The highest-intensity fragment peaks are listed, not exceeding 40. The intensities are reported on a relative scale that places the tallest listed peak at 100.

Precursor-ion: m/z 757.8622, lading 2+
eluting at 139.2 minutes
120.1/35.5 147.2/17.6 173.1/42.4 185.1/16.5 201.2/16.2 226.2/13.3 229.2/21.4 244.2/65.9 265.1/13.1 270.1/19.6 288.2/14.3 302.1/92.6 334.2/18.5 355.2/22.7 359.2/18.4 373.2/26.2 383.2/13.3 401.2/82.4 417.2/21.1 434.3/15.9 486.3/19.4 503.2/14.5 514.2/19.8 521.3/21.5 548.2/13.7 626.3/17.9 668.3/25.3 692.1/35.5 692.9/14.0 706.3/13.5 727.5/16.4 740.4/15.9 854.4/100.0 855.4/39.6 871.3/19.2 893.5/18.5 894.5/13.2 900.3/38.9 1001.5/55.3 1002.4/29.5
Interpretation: GDEVIFGEFSW(+3.99)PK - probable
Mods: oxidation to kynurenine on W11
Formula: C71H99N15O22
Error: +0.6 ppm
Intensity explained: 67%
Backbone bonds with an ion: 10 of 12
Source protein: Parafibromin (Cdc73, Q8JZM7)
Position in protein: 22-34
Species: Mus musculus
Observed mass: 1513.710 Da
Order not fixed by the main ion series: G1-D2, G7-E8
Ion assignments: 147.2 y(1); 244.2 y(2); 434.3 y(3); 521.3 y(4); 668.3 y(5); 854.4 y(7); 1001.5 y(8); 173.1 b(2); 302.1 b(3); 401.2 b(4); 514.2 b(5); 226.2 y(2)-H2O; 417.2 y(3)-NH3; 503.2 y(4)-H2O; 383.2 b(4)-H2O; 373.2 a(4); 486.3 a(5); 120.1 imm. F; 855.4 y(7) isotope; 1002.4 y(8) isotope

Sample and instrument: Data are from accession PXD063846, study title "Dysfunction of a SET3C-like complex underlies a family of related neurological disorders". The sample under study is from Mus musculus. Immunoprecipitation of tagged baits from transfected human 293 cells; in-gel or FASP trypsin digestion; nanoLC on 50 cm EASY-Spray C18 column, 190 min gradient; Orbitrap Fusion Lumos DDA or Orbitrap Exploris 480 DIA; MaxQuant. Digested with trypsin. Fragmented by HCD. Fragment tolerance: 0.5 m/z.